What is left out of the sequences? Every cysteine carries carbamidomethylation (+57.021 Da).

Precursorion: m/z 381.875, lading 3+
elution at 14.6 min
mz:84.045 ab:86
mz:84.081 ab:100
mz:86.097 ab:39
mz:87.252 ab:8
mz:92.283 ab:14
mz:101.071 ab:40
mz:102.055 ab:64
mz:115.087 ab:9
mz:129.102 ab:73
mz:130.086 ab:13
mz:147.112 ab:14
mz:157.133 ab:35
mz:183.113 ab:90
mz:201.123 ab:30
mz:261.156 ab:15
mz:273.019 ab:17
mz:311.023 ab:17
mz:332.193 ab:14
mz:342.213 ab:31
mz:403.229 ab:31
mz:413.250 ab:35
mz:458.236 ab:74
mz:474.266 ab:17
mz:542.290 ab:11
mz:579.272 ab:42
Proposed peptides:
1. KAAAAEQAAANK [99%]
Chemical formula: C47H82N16O17 | Calculated mass: 1142.6044 Da | Explained intensity: 69% | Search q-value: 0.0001 | Source protein: Uncharacterized protein (THAPSDRAFT_9394, B8CB74) | Observed mass: 1142.603 Da | Order not fixed by the main ion series: K1-A4
What each peak is: 84.045 [Imm-E-H2O]; 84.081 [Imm-K-NH3]; 101.071 [Imm-Q]; 102.055 [Imm-E]; 129.102 [y1-H2O]; 130.086 [y1-NH3]; 147.112 [y1]; 183.113 [b2-NH3]; 261.156 [y2]; 332.193 [y3]; 342.213 [b4]; 403.229 [y4]; 413.250 [b5]; 474.266 [y5]; 542.290 [b6]

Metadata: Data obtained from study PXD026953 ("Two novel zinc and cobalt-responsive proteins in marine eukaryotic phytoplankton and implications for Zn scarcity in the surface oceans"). Conditions of this sample: organism: Thalassiosira pseudonana; strain: CCMP1335; material: whole cells; treatment: zinc added (no cobalt); time: log phase; medium: EDTA-buffered trace metal seawater medium. Digestion protease: trypsin. These spectra were measured on Q Exactive.